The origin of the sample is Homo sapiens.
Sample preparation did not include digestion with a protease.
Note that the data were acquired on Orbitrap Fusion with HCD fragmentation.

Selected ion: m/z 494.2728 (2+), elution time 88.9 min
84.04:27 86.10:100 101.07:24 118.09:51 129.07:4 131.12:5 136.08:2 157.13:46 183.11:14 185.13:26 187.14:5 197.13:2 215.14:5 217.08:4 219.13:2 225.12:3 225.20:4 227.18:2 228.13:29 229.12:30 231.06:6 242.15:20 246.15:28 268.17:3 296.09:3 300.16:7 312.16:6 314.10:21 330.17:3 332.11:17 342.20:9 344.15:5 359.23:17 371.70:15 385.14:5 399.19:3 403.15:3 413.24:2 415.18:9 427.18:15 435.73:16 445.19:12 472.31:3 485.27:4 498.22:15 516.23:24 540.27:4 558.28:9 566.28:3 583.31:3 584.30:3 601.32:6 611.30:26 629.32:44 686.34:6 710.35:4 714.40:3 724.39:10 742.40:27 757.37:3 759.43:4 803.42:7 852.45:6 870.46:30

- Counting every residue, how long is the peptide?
  A total of 9 residues.

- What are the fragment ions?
  86.10 immonium L/I | 157.13 int LA-CO | 185.13 int LA | 187.14 int TL-CO | 197.13 int TL-H2O | 215.14 int TL | 217.08 int DT | 227.18 int LL | 228.13 y2-H2O | 229.12 y2-NH3 | 231.06 b2 | 246.15 y2 | 312.16 int DTL-H2O | 314.10 b3-H2O | 330.17 int DTL | 332.11 b3 | 342.20 y3-NH3 | 359.23 y3 | 427.18 b4-H2O | 445.19 b4 | 472.31 y4 | 485.27 parent-H2O++ | 498.22 b5-H2O | 516.23 b5 | 601.32 a6 | 611.30 b6-H2O | 629.32 b6 | 714.40 a7 | 724.39 b7-H2O | 742.40 b7

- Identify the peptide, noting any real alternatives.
  DDTLALLNL
Probability correct: 90%
Probably co-isolated: DLADLTQLV, charge 2, m/z 494.27; its peaks: 118.09 y1 | 300.16 b3 | 415.18 b4 | 757.37 b7 | 759.43 y7 | 870.46 b8